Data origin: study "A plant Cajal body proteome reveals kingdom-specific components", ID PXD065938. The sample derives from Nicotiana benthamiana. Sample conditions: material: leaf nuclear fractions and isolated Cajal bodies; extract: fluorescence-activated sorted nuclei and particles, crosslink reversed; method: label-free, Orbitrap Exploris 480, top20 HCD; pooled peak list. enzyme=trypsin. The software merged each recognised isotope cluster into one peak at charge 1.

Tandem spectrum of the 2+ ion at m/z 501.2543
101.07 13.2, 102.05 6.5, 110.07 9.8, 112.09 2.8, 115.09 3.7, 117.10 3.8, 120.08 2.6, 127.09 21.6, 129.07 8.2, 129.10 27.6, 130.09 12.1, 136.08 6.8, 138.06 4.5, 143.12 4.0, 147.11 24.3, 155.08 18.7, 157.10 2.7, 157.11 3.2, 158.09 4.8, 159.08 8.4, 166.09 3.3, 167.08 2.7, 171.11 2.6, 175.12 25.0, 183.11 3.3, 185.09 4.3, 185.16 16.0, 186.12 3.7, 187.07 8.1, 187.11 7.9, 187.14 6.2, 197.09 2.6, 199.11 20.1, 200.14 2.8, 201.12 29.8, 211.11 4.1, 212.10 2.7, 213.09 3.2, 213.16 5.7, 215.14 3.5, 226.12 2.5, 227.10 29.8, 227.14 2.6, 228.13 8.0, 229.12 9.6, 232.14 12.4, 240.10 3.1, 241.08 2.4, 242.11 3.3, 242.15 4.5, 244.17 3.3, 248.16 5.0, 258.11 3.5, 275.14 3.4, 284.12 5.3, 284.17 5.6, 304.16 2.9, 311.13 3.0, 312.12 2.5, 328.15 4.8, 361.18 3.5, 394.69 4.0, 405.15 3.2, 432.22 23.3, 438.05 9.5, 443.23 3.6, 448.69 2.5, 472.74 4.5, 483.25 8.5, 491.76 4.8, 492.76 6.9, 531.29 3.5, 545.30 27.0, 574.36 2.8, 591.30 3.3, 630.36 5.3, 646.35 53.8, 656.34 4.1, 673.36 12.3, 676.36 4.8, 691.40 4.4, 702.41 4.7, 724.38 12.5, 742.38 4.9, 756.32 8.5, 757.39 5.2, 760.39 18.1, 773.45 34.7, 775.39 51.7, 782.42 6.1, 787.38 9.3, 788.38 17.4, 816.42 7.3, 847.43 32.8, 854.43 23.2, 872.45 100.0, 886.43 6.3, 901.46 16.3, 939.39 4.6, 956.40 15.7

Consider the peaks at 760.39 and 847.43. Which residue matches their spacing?
The residue mass of serine (S) is 87.03, which matches the gap of 87.04.

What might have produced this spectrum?
#1 GPSSQLAEGR (99%)

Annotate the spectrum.
101.07 = immonium Q, 102.05 = immonium E, 112.09 = immonium R-17, 127.09 = a2, 155.08 = b2, 157.11 = y1-18, 158.09 = y1-17, 175.12 = y1, 232.14 = y2, 240.10 = internal-AEG-18, 242.11 = b3, 258.11 = internal-AEG, 311.13 = b4-18, 361.18 = y3, 432.22 = y4, 472.74 = y9^2+, 545.30 = y5, 656.34 = y6-17, 673.36 = y6, 742.38 = y7-18, 760.39 = y7, 847.43 = y8

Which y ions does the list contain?
y1, y2, y3, y4, y5, y6, y7, y8 and y9.

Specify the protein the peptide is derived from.
Uncharacterized protein LOC107818101 isoform X1 (LOC107818101, A0AC58SHN6, Nicotiana tabacum), residues 565 to 574; number of other genes with the same peptide: 1.

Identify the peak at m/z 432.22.
m/z 432.22 corresponds to y4, i.e. the last 4 residues (AEGR), charge 1+.